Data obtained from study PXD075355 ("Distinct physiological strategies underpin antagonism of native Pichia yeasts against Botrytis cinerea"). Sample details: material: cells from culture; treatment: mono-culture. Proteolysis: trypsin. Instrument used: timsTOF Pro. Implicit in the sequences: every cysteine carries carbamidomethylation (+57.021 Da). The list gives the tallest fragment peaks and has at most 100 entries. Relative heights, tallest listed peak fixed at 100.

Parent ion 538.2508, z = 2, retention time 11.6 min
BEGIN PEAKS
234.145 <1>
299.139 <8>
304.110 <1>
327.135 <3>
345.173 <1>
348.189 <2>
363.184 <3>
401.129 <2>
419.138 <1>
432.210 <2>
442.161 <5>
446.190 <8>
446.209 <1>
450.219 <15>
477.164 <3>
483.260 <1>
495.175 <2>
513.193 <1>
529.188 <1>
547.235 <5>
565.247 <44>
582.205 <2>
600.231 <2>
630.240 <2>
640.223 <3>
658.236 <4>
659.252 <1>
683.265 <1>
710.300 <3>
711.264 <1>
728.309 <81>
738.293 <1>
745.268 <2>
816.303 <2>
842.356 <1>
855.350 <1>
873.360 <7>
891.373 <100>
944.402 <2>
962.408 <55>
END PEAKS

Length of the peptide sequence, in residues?
9 residues in total.

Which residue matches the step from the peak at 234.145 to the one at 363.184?
Gap 129.039: glutamate (E), residue mass 129.043.

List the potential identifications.
LAYYDSESK (prob. 0.99)

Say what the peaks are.
y2 234.145, internal YY-CO 299.139, internal YY 327.135, y3-H2O 345.173, b3 348.189, y3 363.184, internal DSES 419.138, y4-H2O 432.210, internal YYD 442.161, y7++ 446.190, y4 450.219, internal YDSE 495.175, y5-H2O 547.235, y5 565.247, y6-H2O 710.300, y6 728.309, b7 842.356, y7-H2O 873.360, y7 891.373, y8-H2O 944.402, y8 962.408

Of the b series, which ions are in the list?
b3 and b7.

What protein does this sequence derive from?
glucan endo-1,3-beta-D-glucosidase (DAPK24_025400, A0AAV5R3V4, Pichia kluyveri), residues 110 to 118.